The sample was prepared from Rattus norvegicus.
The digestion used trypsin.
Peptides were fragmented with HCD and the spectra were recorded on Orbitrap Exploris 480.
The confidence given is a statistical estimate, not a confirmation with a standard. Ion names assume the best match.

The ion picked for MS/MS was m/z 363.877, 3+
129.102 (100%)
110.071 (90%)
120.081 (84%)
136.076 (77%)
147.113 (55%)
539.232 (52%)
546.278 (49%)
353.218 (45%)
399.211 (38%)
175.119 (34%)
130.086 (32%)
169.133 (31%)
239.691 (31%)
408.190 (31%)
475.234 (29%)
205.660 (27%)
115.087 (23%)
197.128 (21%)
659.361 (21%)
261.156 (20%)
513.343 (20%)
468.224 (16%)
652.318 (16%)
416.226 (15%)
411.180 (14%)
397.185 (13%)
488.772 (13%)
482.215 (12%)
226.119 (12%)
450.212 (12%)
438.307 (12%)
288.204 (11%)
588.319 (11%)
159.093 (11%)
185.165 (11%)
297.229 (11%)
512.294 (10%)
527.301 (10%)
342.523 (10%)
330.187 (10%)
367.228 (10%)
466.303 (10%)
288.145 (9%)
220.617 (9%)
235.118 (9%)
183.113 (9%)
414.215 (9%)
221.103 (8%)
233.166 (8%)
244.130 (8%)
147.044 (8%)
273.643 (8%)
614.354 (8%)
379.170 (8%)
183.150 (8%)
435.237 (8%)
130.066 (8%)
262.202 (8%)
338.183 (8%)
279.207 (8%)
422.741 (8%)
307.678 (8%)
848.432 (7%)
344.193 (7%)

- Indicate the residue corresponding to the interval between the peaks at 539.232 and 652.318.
  The interval measures 113.086 and matches leucine or isoleucine (L/I), residue mass 113.084.

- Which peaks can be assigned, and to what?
  - 129.102: y1-H2O
- 147.113: y1
- 539.232: y4
- 130.086: y1-NH3
- 408.190: y3
- 475.234: y4-CH4SO
- 261.156: y2
- 652.318: y5
- 488.772: y8++
- 438.307: b4
- 588.319: y5-CH4SO
- 244.130: y2-NH3
- 848.432: y7
- 344.193: y3-CH4SO

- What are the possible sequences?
  IKPVLMM(ox)NK (highly likely)

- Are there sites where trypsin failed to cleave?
  None were missed.